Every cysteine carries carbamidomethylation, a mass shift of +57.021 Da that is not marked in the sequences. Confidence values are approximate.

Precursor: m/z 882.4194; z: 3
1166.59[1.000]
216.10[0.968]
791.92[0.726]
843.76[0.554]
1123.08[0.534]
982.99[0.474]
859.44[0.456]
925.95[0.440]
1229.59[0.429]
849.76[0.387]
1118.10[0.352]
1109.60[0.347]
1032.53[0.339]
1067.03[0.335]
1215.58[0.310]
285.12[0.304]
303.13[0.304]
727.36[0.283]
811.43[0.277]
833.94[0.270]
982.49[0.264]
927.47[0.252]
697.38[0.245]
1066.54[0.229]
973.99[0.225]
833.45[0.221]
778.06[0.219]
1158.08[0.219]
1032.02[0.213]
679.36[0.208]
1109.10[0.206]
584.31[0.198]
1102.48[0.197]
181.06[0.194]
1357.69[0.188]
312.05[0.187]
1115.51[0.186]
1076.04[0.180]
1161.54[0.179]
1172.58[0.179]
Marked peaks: 216.10 b2 | 285.12 b3-H2O | 303.13 b3 | 697.38 b7-H3PO4 | 727.36 y7 | 791.92 y16²⁺ | 833.45 y17-H3PO4²⁺ | 833.94 y17-H3PO4²⁺ M+1 | 849.76 p-H3PO4³⁺ | 925.95 y18²⁺ | 927.47 y9 | 982.49 y19²⁺ | 982.99 y19²⁺ M+1 | 1032.02 y20²⁺ | 1032.53 y20²⁺ M+1 | 1066.54 y21-H3PO4²⁺ | 1067.03 y21-H3PO4²⁺ M+1 | 1115.51 y21²⁺ | 1123.08 y22-H3PO4²⁺ | 1166.59 y23-H3PO4²⁺ | 1172.58 y12 | 1215.58 y23²⁺ | 1229.59 y13 | 1357.69 y14
Peptide: SQSLS(+79.97)VLST(+79.97)PKKGSSASLSTFASSK [0.90]; else SQSLS(+79.97)VLS(+79.97)TPKKGSSASLSTFASSK [0.05]
Theoretical neutral mass: 2644.2398 Da
Precursor error: -1.3 ppm
Share of listed intensity explained: 68%

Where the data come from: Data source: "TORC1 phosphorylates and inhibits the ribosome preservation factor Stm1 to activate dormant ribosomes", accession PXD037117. Species listed for the study: Saccharomyces cerevisiae and Homo sapiens. Recorded for this sample: extract: phosphopeptides (Fe(III)-IMAC enrichment). These spectra were measured on Orbitrap Fusion Lumos.